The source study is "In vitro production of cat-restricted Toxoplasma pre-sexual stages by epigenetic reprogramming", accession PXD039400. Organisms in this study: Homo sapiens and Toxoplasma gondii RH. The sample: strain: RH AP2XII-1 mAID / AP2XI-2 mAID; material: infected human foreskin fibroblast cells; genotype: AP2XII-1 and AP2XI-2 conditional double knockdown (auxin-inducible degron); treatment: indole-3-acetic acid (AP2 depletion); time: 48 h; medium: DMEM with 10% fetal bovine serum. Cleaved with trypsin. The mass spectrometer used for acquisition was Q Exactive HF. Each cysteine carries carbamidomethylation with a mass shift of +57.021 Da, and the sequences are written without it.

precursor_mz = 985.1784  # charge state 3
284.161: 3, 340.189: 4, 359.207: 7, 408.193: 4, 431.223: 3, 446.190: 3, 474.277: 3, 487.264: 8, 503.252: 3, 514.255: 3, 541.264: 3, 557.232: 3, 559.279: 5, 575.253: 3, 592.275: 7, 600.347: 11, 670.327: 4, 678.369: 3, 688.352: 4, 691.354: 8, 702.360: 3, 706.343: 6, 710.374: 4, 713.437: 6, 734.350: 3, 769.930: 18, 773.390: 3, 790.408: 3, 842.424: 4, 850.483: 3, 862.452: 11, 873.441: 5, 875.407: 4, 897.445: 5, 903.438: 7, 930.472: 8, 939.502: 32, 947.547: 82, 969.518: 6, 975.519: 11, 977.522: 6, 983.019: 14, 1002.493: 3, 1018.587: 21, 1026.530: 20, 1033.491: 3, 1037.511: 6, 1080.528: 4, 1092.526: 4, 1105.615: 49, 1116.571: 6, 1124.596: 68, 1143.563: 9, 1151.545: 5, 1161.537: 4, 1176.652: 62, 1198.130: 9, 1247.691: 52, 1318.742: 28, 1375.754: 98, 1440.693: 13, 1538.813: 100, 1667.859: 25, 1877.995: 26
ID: LSTEQFPVSSPLEYGAAASAPHLLQPSR, probability 99%
Modified residues: none
Molecular formula: C132H205N35O42
Calculated mass: 2952.4981 Da
Intensity explained: 76%
Protein's organism: Toxoplasma gondii
Neutral mass: 2952.513 Da
Stretches of unproven order: L1-Q5, P7-V8, P11-L12, G15-A16, P21-H22, P26-R28
Peak assignments: {"359.21": "y3", "487.26": "y4", "600.35": "y5", "713.44": "y6", "947.55": "y8", "474.28": "y8++", "1018.59": "y9", "1105.62": "y10", "1176.65": "y11", "1247.69": "y12", "1375.75": "y14", "1538.81": "y15", "1667.86": "y16", "1878.00": "y18", "939.50": "y18++", "983.02": "y19++", "1026.53": "y20++", "1124.60": "y22++", "1198.13": "y23++", "559.28": "b5", "706.34": "b6", "284.16": "b3-H2O", "541.26": "b5-H2O", "340.19": "PLE internal", "446.19": "STEQ internal", "503.25": "PLEY internal"}